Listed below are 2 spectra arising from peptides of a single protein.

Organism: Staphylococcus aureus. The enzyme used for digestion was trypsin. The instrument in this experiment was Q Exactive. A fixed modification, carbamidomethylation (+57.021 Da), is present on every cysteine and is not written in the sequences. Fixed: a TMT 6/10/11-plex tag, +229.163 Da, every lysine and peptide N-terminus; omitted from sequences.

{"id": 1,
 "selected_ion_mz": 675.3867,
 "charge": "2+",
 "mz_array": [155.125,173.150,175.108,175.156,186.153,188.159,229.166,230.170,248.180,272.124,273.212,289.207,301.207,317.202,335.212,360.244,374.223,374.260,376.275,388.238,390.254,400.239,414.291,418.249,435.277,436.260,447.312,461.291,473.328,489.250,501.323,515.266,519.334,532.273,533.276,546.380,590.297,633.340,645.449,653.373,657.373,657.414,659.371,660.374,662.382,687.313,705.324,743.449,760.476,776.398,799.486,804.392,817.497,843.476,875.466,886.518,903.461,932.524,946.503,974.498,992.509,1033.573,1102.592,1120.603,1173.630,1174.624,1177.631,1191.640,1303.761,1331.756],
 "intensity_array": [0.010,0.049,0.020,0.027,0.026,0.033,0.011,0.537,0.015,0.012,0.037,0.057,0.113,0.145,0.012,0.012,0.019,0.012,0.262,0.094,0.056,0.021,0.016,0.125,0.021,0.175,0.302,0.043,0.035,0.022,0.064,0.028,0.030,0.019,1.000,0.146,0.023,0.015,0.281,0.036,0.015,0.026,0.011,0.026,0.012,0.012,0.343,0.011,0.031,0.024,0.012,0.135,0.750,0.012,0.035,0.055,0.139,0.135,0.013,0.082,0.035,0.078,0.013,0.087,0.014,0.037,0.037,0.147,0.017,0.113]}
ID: STN[Deamidated]GDVVAK
Certainty: 99%
What each peak is:
mz,ion
376.28,y1
447.31,y2
546.38,y3
645.45,y4
760.48,y5
817.50,y6
932.52,y7
1033.57,y8
317.20,b1
418.25,b2
533.28,b3
590.30,b4
705.32,b5
804.39,b6
903.46,b7
974.50,b8
743.45,y5-NH3
799.49,y6-H2O
400.24,b2-H2O
515.27,b3-H2O
687.31,b5-H2O
289.21,a1
390.25,a2
776.40,a6
875.47,a7
946.50,a8
272.12,int. GDV
230.17,tag ion

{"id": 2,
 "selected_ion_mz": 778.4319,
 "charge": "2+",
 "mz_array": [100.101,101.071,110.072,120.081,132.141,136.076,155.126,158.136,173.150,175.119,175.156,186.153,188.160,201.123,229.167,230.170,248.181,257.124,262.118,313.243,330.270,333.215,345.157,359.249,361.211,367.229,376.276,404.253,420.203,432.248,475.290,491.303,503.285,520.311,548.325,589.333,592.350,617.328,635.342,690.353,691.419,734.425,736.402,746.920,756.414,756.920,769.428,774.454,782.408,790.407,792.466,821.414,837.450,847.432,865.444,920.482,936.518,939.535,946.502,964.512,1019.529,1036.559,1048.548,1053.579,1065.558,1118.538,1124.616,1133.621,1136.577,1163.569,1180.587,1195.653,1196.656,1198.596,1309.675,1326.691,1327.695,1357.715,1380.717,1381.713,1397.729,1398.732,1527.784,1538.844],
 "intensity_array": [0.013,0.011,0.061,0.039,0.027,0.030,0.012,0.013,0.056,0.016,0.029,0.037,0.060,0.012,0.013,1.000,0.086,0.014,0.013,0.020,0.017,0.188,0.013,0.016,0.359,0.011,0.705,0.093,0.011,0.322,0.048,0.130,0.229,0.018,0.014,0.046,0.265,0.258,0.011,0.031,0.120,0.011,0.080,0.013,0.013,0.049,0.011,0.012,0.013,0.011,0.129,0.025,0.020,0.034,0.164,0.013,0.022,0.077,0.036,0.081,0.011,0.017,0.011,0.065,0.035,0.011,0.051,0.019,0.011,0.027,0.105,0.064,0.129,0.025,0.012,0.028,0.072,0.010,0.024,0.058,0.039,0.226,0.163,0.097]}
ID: MAANFTVTDK
Certainty: 99%
What each peak is:
mz,ion
376.28,y1
491.30,y2
592.35,y3
691.42,y4
792.47,y5
939.54,y6
1053.58,y7
1124.62,y8
1195.65,y9
361.21,b1
432.25,b2
503.29,b3
617.33,b4
865.44,b6
964.51,b7
1065.56,b8
1180.59,b9
359.25,y1-NH3
774.45,y5-H2O
1036.56,y7-NH3
847.43,b6-H2O
946.50,b7-H2O
1163.57,b9-NH3
333.22,a1
404.25,a2
475.29,a3
589.33,a4
837.45,a6
936.52,a7
769.43,p-H2O^2+
201.12,int. TV
257.12,int. AAN
262.12,int. NF
120.08,immonium F
230.17,tag ion

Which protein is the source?
Clumping factor B (clfB, Q99R07).

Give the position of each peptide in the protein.
MAANFTVTDK (241-250), STNGDVVAK (287-295).

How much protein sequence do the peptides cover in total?
The coverage comes to 19 of 877 residues, or 2%.